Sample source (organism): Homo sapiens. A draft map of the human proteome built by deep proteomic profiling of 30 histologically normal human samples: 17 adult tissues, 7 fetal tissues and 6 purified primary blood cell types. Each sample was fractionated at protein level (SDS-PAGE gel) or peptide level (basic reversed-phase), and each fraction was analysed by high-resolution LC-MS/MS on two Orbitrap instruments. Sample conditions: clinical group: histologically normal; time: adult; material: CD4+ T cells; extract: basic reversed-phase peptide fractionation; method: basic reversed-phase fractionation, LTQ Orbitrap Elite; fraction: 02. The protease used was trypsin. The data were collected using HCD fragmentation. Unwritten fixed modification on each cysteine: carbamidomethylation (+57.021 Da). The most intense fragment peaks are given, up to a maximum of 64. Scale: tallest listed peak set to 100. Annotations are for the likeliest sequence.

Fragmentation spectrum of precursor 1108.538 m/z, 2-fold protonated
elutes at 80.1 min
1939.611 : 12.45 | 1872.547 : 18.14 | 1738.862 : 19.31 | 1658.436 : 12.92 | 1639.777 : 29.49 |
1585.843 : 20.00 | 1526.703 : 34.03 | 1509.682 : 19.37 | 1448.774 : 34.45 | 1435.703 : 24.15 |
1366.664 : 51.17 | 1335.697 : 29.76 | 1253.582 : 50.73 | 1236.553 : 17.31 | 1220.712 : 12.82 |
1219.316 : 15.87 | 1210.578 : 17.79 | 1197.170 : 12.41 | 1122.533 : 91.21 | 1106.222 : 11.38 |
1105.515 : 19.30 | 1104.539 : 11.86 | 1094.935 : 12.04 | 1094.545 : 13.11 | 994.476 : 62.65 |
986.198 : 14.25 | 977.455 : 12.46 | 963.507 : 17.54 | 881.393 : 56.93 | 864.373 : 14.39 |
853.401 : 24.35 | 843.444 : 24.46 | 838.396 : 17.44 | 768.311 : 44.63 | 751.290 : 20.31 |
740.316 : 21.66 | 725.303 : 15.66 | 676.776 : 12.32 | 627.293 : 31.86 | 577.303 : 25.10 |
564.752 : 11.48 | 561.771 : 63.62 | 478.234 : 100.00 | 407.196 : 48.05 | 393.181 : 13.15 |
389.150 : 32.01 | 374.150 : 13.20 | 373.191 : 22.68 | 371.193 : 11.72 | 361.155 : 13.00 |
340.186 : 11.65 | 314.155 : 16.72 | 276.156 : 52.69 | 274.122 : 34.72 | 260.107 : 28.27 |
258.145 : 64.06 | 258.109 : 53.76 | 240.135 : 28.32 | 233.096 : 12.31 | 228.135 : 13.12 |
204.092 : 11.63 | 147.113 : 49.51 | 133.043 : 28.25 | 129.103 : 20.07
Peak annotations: 478.234 [y4], 1122.533 [b9], 258.145 [y2-H2O], 561.771 [b9²⁺], 994.476 [b8], 881.393 [b7], 258.109 [b2], 276.156 [y2], 1366.664 [b11], 1253.582 [b10], 147.113 [y1], 407.196 [y3], 768.311 [b6], 274.122 [internal LC], 1448.774 [y12], 1526.703 [b12], 389.150 [b3], 627.293 [b10²⁺], 1335.697 [y11], 1639.777 [b13], 260.107 [internal MQ], 133.043 [immonium C(cam)], 577.303 [y5], 853.401 [a7], 373.191 [internal LQM], 740.316 [a6], 751.290 [b6-NH3], 129.103 [y1-H2O], 1585.843 [y13], 1509.682 [b12-NH3], 1738.862 [b14], 1105.515 [b9-NH3], 963.507 [y8], 1236.553 [b10-NH3], 864.373 [b7-NH3], 374.150 [internal MQN], 1094.545 [y9], 361.155 [a3], 977.455 [b8-NH3], 1104.539 [b9-H2O]
Peptide call: [Carbamyl]-DVMQNHLLQMLCLVAMEK
Reliability: 99%
Could also be: none close
Mods: carbamylation on the N-terminus; Bond coverage: 15 of 17; Protein: Glucose-6-phosphate 1-dehydrogenase (G6PD, P11413); Position in protein: 258-275; Taxon: Homo sapiens